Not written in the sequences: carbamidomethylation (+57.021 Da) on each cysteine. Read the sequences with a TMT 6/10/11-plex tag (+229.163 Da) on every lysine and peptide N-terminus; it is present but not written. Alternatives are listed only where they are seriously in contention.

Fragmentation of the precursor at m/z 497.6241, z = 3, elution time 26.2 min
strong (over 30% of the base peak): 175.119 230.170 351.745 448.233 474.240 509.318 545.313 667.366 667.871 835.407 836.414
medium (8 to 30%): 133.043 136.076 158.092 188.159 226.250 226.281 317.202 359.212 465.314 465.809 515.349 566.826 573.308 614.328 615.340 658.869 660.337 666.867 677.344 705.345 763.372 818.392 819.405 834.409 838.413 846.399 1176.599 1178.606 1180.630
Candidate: EDVSEGLKR
Certainty: 0.99
Chemical formula: C58[13C]8H113N15[15N]2O21; Calculated mass: 1489.8506 Da; Error: -0.1 ppm; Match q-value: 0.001; From protein: DIS3-like exonuclease 2 (DIS3L2, Q8IYB7); Residues: 57-65; Observed mass: 1489.850 Da
Peaks accounted for:
158.092	y1-NH3
175.119	y1
230.170	whole tag
351.745	y4²⁺
359.212	b1
474.240	b2
509.318	y7²⁺
515.349	y2-NH3
545.313	a3
566.826	y8²⁺
573.308	b3
658.869	b8²⁺
660.337	b4
846.399	b6

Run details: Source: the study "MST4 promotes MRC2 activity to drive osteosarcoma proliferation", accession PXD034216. Species sampled: Homo sapiens. Cell pellets lysed in SDT buffer, FASP trypsin digestion, TMT 6-plex labelling, high-pH reverse-phase fractionation, nanoLC C18 separation, Orbitrap data-dependent top10 HCD acquisition in positive mode. Conditions of this sample: strain: SaOS-2; material: osteosarcoma cells; tmt mix: MST4 overexpression and empty vector control, three replicates each. Enzymatic digestion was performed using trypsin. Spectra were recorded on Orbitrap Fusion using HCD fragmentation.